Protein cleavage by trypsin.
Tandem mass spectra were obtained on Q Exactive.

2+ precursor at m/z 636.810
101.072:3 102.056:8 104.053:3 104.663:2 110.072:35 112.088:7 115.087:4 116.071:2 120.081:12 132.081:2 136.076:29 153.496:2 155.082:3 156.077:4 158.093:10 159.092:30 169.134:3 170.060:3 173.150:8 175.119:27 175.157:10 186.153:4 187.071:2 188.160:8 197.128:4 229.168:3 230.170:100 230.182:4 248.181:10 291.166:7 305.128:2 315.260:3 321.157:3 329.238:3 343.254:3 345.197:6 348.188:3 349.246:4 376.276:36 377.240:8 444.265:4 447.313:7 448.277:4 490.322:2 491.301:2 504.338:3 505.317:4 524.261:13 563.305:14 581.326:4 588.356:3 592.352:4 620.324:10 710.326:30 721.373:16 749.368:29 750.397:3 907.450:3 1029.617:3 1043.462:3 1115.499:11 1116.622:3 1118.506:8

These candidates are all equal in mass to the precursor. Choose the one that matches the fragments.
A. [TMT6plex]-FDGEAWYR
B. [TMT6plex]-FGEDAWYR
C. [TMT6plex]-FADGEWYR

Chosen: C ([TMT6plex]-FADGEWYR).

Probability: 99%
Annotation: 230.170 (tag ion); 159.092 (imm(W)); 710.326 (y5); 136.076 (imm(Y)); 749.368 (b5); 175.119 (y1); 721.373 (a5); 563.305 (b3); 524.261 (y3); 120.081 (imm(F)); 620.324 (b4); 158.093 (y1-NH3); 377.240 (b1); 102.056 (imm(E)); 112.088 (imm(R-NH3)); 448.277 (b2); 349.246 (a1); 321.157 (y2-NH3)